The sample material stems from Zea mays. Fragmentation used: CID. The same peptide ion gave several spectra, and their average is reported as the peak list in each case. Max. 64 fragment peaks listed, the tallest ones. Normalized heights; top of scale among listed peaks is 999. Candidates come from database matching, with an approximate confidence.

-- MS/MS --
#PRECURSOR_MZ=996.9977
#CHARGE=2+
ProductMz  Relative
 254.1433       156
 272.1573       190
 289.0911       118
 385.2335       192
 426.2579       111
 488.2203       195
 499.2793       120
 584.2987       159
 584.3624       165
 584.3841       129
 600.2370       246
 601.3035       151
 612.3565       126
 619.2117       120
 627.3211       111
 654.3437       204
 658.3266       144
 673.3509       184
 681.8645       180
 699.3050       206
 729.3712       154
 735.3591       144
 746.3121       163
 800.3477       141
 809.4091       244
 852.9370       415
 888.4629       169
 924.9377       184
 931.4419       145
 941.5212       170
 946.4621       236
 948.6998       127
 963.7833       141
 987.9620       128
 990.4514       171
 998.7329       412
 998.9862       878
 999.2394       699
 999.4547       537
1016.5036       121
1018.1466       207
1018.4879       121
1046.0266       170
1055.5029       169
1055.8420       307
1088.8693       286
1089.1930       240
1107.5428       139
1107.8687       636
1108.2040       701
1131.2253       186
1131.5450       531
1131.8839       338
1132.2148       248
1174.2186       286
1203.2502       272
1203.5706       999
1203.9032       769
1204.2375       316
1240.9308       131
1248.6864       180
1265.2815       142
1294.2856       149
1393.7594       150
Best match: GC[Carbamidomethyl]APDVVTYNILLQAAC[Carbamidomethyl]K
Posterior probability: 0.90
Alternatives: none in contention
Formula: C86H141N23O27S2; Theoretical neutral mass: 1991.9809 Da; Explained intensity: 10%
Annotation:
| m/z | ion |
|---|---|
| 1393.7594 | y12 |
| 852.9370 | y15++ +PDV |
| 888.4629 | y16++ +A |
| 289.0911 | b3 +GC[Carbamidomethyl]A |
| 600.2370 | b6 +PDV |
| 699.3050 | b7 +V |
| 800.3477 | b8 +T |
| 987.9620 | parent-H2O++ |